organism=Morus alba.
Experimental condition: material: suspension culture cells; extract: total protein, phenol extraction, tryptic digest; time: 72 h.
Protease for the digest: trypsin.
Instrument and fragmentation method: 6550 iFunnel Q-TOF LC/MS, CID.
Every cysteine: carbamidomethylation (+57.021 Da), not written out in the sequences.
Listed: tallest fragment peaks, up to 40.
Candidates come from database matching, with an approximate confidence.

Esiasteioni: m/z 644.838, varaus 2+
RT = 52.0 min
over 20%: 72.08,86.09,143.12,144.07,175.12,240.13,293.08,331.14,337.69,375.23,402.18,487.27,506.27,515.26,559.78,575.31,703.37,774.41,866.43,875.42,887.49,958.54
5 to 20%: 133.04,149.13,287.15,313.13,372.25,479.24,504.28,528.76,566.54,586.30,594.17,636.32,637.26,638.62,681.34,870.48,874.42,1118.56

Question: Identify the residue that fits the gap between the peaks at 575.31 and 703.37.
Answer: The residue mass of glutamine (Q) is 128.06, which matches the gap of 128.06.

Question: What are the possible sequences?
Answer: GLCAIAQAESLR
Certainty: firm

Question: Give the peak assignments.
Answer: 86.09 [Imm-L/I]; 133.04 [Imm-C(cam)]; 143.12 [a2]; 175.12 [y1]; 313.13 [b3-H2O]; 331.14 [b3]; 375.23 [y3]; 402.18 [b4]; 487.27 [a5]; 504.28 [y4]; 515.26 [b5]; 559.78 [y10^2]; 575.31 [y5]; 586.30 [b6]; 636.32 [precursor-NH3^2]; 703.37 [y6]; 774.41 [y7]; 870.48 [y8-NH3]; 887.49 [y8]; 958.54 [y9]; 1118.56 [y10]